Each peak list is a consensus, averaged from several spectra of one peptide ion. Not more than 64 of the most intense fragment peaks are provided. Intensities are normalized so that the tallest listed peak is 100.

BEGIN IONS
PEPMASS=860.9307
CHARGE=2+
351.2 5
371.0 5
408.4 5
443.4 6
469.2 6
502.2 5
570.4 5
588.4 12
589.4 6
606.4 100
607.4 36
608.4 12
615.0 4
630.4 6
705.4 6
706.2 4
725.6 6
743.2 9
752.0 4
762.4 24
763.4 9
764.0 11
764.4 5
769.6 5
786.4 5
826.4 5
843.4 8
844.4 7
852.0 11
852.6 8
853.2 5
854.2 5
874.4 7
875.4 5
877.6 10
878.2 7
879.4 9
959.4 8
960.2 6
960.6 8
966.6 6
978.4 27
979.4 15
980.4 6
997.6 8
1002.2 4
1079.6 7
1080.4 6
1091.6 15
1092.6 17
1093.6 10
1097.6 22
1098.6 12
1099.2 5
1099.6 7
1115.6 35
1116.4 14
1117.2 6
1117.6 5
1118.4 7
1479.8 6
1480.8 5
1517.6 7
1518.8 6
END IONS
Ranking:
#1 LQDSWITDGVPTGFGK, probability 99%
Elemental formula: C78H117N19O25
Matched intensity: 59%
Bonds covered: 10 of 15
Ions assigned:
y3	351.2
y4	408.4
y6-H2O	588.4
y6	606.4
y6 isotope	607.4
y7	705.4
b6	743.2
y8	762.4
y8 isotope	763.4
b7-H2O	826.4
precursor-H2O++	852.0
y9	877.6
b8	959.4
y10-H2O	960.6
y10	978.4
y10 isotope	979.4
y11	1091.6
b10-H2O	1097.6
b10	1115.6
b10 isotope	1116.4
y14	1479.8
y14 isotope	1480.8
b14	1517.6

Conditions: Sampled organism(s): Danio rerio. These are CID spectra. Expect fragment mass errors of up to 0.5 m/z.